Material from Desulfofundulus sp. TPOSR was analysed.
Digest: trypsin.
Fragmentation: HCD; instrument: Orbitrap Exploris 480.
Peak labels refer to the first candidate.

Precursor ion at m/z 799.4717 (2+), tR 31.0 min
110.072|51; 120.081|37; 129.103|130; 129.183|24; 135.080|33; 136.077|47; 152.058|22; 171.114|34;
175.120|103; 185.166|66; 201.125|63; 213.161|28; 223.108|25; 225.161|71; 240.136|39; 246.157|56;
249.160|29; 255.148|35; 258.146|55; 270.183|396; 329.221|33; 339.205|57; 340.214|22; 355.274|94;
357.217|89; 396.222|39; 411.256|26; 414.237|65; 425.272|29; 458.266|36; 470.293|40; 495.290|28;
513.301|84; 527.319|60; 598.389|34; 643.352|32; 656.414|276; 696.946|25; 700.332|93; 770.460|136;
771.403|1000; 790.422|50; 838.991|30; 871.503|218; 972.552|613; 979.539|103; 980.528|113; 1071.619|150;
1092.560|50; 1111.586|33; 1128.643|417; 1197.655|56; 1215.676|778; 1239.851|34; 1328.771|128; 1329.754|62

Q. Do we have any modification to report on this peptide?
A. Negative.

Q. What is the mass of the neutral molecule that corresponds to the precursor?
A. By the relation M = (m/z − 1.00728) × 2, M is 1596.929 Da.

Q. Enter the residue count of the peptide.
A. A total of 16 residues.

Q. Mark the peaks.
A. 175.120 -> y(1); 246.157 -> y(2); 656.414 -> y(6); 770.460 -> y(7); 871.503 -> y(8); 972.552 -> y(9); 1071.619 -> y(10); 1128.643 -> y(11); 1215.676 -> y(12); 1328.771 -> y(13); 171.114 -> b(2); 270.183 -> b(3); 527.319 -> b(6); 1197.655 -> y(12)-18; 185.166 -> int(VI-28); 201.125 -> int(IS); 213.161 -> int(VI); 240.136 -> int(ISG-18); 258.146 -> int(ISG); 357.217 -> int(GVIS)

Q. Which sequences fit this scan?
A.
#1 LGVISGVTTNPSLIAR | 99%

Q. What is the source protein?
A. Probable transaldolase (fsa, A0A6N7IUA9, Desulfofundulus thermobenzoicus), residues 19 to 34 (not unique: other genes encoding it, 1).

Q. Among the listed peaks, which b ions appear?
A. b2, b3 and b6.

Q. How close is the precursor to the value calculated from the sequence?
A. By calculation the m/z is 799.4672, which means an error of +5.6 ppm.